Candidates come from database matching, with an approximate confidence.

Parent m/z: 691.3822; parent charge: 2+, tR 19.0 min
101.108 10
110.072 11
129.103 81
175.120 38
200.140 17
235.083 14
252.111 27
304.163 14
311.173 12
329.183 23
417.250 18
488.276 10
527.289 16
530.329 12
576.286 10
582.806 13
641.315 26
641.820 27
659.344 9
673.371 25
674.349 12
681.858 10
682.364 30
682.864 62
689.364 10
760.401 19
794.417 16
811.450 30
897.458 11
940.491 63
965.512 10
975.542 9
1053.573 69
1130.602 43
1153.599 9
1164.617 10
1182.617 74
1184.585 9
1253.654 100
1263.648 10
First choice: KAEIEH(ox)QLLER
Confidence: uncertain, 60%
Other candidates: KAELEH(ox)QLLER (outside chance, 10%)
Neutral mass: 1380.750 Da
Peak assignments, taking the likeliest candidate: a1 = 101.108 | H immonium = 110.072 | y1 = 175.120 | b2 = 200.140 | y2 = 304.163 | b3-H2O = 311.173 | b3 = 329.183 | y3 = 417.250 | y8++ = 527.289 | y4 = 530.329 | y9-H2O++ = 582.806 | p-NH3++ = 682.864 | y6-NH3 = 794.417 | y6 = 811.450 | y7 = 940.491 | b8 = 965.512 | y8 = 1053.573 | y9 = 1182.617 | y10 = 1253.654

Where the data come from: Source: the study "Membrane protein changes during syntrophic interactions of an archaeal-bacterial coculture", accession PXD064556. The study's record names Nitratidesulfovibrio vulgaris str. Hildenborough and Methanococcus maripaludis S2. Digestion: trypsin. The instrument was Orbitrap Exploris 480, and the fragmentation method was HCD.